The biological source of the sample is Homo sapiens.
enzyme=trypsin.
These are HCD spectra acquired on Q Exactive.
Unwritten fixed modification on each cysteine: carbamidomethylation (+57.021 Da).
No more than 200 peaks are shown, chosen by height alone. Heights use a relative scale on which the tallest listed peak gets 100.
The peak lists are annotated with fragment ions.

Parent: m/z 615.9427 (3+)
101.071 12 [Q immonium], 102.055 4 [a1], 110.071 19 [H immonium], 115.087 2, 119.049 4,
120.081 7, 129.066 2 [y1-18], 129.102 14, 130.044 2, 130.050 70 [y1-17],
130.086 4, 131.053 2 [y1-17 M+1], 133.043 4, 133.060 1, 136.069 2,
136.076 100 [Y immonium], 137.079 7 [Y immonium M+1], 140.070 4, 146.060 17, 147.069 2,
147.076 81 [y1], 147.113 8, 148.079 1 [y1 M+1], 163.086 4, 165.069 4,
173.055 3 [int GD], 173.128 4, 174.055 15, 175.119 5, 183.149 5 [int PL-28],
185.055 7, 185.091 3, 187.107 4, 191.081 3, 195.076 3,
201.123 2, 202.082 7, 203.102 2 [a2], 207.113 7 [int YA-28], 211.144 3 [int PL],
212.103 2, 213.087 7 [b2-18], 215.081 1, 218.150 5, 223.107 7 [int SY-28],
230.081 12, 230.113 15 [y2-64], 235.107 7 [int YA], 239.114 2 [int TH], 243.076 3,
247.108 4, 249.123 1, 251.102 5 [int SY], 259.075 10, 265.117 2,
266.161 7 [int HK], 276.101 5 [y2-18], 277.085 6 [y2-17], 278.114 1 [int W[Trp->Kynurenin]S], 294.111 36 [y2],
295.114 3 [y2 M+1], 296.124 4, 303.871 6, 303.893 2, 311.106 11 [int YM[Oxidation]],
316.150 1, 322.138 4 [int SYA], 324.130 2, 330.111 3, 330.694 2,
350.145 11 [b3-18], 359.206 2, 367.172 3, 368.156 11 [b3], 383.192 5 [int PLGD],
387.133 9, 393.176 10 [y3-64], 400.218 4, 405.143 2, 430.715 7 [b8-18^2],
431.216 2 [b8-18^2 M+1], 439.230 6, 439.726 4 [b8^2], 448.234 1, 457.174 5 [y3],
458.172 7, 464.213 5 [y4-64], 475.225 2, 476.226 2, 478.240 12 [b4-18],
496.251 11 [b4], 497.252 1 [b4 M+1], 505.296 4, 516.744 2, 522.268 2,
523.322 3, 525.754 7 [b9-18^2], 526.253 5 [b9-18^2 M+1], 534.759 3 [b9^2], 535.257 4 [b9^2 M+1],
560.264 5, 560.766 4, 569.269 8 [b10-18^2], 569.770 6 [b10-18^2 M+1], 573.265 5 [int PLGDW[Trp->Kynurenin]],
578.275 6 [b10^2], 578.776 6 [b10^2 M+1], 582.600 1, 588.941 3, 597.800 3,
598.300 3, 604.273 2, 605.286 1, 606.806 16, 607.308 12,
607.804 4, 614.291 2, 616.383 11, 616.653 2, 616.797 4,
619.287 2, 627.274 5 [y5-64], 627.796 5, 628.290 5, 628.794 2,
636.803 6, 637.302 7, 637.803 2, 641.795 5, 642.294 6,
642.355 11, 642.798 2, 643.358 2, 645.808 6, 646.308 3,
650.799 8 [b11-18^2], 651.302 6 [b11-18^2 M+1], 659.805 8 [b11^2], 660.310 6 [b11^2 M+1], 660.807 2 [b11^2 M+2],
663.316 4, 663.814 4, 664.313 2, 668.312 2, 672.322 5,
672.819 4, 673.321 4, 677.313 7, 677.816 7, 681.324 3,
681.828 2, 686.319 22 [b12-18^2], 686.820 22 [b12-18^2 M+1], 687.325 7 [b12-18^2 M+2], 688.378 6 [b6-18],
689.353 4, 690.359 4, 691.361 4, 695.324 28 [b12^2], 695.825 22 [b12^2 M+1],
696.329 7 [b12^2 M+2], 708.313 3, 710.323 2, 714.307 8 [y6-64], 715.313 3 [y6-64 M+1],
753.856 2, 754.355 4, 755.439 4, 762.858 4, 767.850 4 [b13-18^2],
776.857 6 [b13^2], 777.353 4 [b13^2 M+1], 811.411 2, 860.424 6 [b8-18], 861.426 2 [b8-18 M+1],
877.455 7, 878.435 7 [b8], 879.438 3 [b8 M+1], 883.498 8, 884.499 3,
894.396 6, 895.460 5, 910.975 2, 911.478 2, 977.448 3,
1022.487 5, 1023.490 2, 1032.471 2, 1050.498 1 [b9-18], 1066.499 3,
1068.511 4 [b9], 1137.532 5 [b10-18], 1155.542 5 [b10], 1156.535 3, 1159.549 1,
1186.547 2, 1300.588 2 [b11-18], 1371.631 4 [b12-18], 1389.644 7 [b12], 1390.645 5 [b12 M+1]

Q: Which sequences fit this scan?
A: ETHKPLGDW[Trp->Kynurenin]SYAYM[Oxidation]Q
Match confidence: 90%

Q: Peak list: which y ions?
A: y1, y2 and y3.

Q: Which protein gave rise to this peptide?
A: Delta-1-pyrroline-5-carboxylate dehydrogenase, mitochondrial (ALDH4A1, P30038), residues 549 to 563.